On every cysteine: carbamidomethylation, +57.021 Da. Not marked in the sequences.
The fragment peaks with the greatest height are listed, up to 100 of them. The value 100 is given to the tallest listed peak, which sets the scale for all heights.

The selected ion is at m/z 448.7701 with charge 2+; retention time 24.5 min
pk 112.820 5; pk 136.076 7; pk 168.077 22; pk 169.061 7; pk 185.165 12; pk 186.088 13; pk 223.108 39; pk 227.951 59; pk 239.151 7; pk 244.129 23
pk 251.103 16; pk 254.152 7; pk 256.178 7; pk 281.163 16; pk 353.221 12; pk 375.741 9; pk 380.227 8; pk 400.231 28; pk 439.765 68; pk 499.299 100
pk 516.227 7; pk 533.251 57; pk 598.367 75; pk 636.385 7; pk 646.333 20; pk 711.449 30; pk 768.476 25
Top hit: QGLVVRPQ (99%)
PTMs: none
Formula: C39H69N13O11
Theoretical neutral mass: 895.5240 Da
Intensity explained: 63%
Backbone bonds with an ion: 7 of 7
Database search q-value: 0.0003
Taxon: Heterocephalus glaber
Ion assignments: 168.077 is b2-H2O+; 169.061 is b2-NH3+; 186.088 is b2+; 244.129 is y2+; 256.178 is internal VR; 281.163 is b3-H2O+; 375.741 is b7++; 380.227 is b4-H2O+; 400.231 is y3+; 439.765 is precursor-H2O++; 499.299 is y4+; 598.367 is y5+; 636.385 is b6-NH3+; 711.449 is y6+; 768.476 is y7+

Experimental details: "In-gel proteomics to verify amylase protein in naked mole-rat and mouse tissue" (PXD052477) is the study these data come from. The study covers Mus musculus and Heterocephalus glaber. Recorded for this sample: extract: in-gel tryptic digest. The digest was prepared with trypsin. For these measurements the instrument was Orbitrap Exploris 480 and fragmentation was done by HCD.